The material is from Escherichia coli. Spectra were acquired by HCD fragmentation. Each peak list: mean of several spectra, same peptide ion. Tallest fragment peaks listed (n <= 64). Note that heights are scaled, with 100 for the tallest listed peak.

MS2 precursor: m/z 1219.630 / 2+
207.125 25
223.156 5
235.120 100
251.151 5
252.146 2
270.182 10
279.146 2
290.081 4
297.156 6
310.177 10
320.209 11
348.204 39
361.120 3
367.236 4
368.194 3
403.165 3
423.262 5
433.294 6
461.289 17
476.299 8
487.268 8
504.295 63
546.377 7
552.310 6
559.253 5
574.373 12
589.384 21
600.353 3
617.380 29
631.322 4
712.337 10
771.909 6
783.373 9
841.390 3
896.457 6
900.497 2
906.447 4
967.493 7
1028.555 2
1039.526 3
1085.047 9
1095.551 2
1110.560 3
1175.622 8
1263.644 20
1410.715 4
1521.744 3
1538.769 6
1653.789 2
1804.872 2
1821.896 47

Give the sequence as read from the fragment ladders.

With a charge of 2+, the precursor at m/z 1219.630 amounts to 2437.245 Da as a neutral molecule.

y-ion series, C-terminus onward, starting at 19.018 (water plus a proton):
y2 310.177: +291.159 = a gap that could be K + Y
y3 423.262: +113.085 = L/I
y4 552.310: +129.048 = E
y? 712.337: +160.027 = a gap that could be C + G
y? 783.373: +71.036 = A
y? 896.457: +113.084 = L/I
y? 967.493: +71.036 = A
y? 1095.551: +128.058 = Q
y? 1263.644: +168.093 = a gap that could be A + P
y? 1410.715: +147.071 = F
y? 1538.769: +128.054 = Q
y? 1653.789: +115.020 = D
y? 1821.896: +168.107 = a gap that could be A + P
Last y ion to whole peptide (MH+): 616.36 = a gap (residues unknown)

b ions, from the N-terminus, starting at a proton (1.007):
b2 270.182: +269.175 = a gap that could be L/I + R
b3 367.236: +97.054 = P
b4 504.295: +137.059 = H
b5 617.380: +113.085 = L/I
b? 900.497: +283.117 = a gap that could be P + W
b? 1028.555: +128.058 = Q
b? 1175.622: +147.067 = F

Sequence with mass gaps: <269.175>PHL<168.107>DQF<168.093>QALA<160.027>EL<291.159>. Read L as L or I.

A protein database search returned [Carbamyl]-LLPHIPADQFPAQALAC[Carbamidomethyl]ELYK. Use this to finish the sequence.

The gap of 269.175 is [Carbamyl]-LL, calculated 269.174.
The gap of 168.107 is PA, calculated 168.090.
The gap of 168.093 is PA, calculated 168.090.
The gap of 160.027 is C[Carbamidomethyl], calculated 160.031.
The gap of 291.159 is YK, calculated 291.158.
Peptide mass: 2437.246 Da (calculated).

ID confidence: 99%
Peak labels:
y2: 310.177
y3: 423.262
y4: 552.310
y5: 712.337
y6: 783.373
y7: 896.457
y8: 967.493
y9: 1095.551
y11: 1263.644
y12: 1410.715
y13: 1538.769
y14: 1653.789
y16: 1821.896
y19^2+: 1085.047
b2: 270.182
b3: 367.236
b4: 504.295
b5: 617.380
b8: 900.497
b9: 1028.555
b10: 1175.622
b14^2+: 771.909
y13-NH3: 1521.744
y16-NH3: 1804.872
a4: 476.299
a5: 589.384
int(PH-CO): 207.125
int(HI-CO): 223.156
int(PH): 235.120
int(HI): 251.151
int(C[Carbamidomethyl]E): 290.081
int(PAQ): 297.156
int(LPH): 348.204
int(AC[Carbamidomethyl]E): 361.120
int(PAQA): 368.194
int(C[Carbamidomethyl]EL): 403.165
int(LPHI): 461.289
int(PADQF): 559.253
int(PHIPAD): 631.322